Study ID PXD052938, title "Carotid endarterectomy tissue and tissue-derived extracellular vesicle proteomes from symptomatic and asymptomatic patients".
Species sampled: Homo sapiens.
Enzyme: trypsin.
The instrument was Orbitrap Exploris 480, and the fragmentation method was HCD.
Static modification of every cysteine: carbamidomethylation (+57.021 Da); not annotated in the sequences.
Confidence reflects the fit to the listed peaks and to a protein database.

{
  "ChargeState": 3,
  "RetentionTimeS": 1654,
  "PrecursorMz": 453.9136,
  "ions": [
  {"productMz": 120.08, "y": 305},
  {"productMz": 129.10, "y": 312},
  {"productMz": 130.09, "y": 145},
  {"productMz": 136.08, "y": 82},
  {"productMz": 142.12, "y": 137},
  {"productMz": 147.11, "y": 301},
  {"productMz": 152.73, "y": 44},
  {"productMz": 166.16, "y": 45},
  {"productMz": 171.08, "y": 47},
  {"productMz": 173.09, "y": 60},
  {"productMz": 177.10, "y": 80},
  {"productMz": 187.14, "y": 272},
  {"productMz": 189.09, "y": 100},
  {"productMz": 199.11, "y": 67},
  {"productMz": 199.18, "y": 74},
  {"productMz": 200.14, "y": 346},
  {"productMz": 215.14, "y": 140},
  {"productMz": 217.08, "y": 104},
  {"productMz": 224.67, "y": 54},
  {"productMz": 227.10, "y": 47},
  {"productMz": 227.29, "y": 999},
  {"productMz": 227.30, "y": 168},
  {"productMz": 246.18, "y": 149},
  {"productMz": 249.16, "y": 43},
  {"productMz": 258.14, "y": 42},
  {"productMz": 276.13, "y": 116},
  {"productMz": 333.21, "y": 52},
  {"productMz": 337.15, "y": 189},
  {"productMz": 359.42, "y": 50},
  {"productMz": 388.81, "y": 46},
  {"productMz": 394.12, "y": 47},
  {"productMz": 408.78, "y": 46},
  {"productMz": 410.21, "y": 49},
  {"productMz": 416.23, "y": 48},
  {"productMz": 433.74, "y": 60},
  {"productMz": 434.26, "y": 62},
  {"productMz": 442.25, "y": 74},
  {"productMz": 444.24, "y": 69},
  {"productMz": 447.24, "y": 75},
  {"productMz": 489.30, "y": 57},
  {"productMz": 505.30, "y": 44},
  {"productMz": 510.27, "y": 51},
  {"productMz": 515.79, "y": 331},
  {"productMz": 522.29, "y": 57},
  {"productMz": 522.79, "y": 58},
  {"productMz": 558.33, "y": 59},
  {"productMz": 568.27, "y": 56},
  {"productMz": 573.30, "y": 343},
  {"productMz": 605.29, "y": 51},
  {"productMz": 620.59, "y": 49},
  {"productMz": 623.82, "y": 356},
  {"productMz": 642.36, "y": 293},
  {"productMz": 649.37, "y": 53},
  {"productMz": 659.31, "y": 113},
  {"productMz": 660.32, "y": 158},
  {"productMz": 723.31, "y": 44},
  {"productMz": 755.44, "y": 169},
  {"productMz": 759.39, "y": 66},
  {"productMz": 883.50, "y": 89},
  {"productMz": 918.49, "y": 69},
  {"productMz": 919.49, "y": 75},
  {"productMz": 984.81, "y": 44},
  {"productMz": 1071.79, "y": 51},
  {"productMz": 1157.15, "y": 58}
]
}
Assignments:
* 147.11 = y1 +K
* 246.18 = y2 +V
* 434.26 = y4 +ST
* 505.30 = y5 +A
* 642.36 = y6 +H
* 755.44 = y7 +L
* 883.50 = y8 +Q
* 442.25 = y8++
* 515.79 = y9++ +F
* 573.30 = y10++ +D
* 623.82 = y11++ +T
* 215.14 = b2 +IT
* 605.29 = b5 +DFQ
* 129.10 = y1-H2O
* 130.09 = y1-NH3
* 433.74 = y8-NH3++
* 187.14 = a2
* 171.08 = internal-ST-H2O
* 189.09 = internal-ST
* 217.08 = internal-TD
* 276.13 = internal-FQ
* 120.08 = Imm-F
Suggested sequence: ITDFQLHASTVK - 0.99
Modifications: none | Molecular formula: C61H98N16O19 | Precursor mass error: -0.3 ppm | Matched intensity: 49% | Cleavages seen: 10 of 11 | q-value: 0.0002 | Neutral mass: 1358.719 Da